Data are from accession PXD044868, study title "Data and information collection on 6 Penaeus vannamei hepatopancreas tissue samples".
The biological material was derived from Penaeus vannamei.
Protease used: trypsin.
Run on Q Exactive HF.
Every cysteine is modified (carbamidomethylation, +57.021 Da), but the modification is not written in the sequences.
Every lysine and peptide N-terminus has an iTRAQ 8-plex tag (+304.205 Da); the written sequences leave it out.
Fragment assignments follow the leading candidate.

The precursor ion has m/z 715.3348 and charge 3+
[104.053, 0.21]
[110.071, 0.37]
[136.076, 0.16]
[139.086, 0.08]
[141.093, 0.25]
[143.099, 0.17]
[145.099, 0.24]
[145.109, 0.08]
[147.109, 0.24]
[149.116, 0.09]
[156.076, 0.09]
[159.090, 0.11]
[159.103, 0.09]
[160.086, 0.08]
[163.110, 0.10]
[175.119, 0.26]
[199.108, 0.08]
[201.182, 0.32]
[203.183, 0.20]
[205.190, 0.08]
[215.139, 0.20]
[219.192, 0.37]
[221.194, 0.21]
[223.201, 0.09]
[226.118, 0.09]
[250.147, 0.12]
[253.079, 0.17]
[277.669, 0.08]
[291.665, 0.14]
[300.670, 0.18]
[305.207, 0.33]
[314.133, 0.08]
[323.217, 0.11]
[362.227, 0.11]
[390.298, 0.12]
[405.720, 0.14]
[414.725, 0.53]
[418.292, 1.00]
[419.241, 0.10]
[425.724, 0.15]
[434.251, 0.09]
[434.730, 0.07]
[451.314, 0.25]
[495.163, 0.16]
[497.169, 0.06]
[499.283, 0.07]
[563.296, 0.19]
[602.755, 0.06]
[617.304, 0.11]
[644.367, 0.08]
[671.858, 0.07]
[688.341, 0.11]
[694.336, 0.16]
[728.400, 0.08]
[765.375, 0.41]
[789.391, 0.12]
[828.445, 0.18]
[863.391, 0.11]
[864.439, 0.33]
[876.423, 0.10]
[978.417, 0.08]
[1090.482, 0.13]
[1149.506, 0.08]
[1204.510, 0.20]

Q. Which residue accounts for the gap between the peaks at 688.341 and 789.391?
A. Gap 101.050: threonine (T), residue mass 101.048.

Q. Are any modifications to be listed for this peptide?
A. Modifications to report: none.

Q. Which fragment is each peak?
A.
215.139,y2+
617.304,y5+
688.341,y6+
789.391,y7+
876.423,y8+
1149.506,y11+
434.251,b1+
563.296,b2+
694.336,b3+
765.375,b4+
864.439,b5+
104.053,immonium M

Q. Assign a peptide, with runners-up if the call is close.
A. EEMAVMGDTSTAMRDPV, probability 99%

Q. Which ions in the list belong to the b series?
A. b1, b2, b3, b4 and b5.

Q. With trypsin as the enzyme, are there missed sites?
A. Yes, 1: after R14.